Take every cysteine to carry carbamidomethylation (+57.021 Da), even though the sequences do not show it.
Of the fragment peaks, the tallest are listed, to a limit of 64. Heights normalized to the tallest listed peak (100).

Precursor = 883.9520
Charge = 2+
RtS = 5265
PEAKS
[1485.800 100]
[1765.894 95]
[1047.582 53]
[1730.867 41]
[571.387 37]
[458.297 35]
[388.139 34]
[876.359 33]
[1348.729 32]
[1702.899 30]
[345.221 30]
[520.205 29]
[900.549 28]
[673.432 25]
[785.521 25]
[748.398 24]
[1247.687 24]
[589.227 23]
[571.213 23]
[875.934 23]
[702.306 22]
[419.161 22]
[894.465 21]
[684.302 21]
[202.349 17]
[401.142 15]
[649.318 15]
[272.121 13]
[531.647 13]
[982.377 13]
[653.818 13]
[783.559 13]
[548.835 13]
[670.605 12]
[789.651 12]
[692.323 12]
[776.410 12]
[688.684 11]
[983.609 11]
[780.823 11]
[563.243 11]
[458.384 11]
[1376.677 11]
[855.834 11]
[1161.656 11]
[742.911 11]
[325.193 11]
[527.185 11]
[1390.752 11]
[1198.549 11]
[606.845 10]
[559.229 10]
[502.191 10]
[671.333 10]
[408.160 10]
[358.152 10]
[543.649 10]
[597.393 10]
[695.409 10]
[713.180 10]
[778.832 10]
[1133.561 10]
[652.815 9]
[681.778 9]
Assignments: 345.221 = y3, 458.297 = y4, 571.387 = y5, 785.521 = y7, 900.549 = y8, 1047.582 = y9, 1247.687 = y11, 1348.729 = y12, 748.398 = y13 2+, 272.121 = b3, 419.161 = b4, 520.205 = b5, 982.377 = b9, 401.142 = b4-H2O, 502.191 = b5-H2O, 589.227 = b6-H2O, 702.306 = b7-H2O
Match: EAAM(+15.99)TSLM(+15.99)DLTLLLGR
Probability: 99%
Modified residues: oxidation on M4 and oxidation on M8; Chemical formula: C74H131N19O26S2; Theoretical neutral mass: 1765.8954 Da; Mass error: -3.4 ppm; Explained intensity: 34%; Cleavages seen: 9 of 15; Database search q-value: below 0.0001; From protein: Tubulin-specific chaperone D (TBCD, Q28205); Location: 881-896; Taxon: Bos taurus

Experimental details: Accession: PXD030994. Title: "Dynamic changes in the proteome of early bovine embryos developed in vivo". Source organism: Bos taurus. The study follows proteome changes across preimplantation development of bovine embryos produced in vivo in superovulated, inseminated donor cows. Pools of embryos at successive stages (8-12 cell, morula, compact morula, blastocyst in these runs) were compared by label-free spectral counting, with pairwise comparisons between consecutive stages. Conditions of this sample: strain: Holstein (donor dams); material: pooled embryos; setting: developed in vivo; time: 8-12 cell stage. Digestion of the proteins employed trypsin. Data were collected on timsTOF Pro.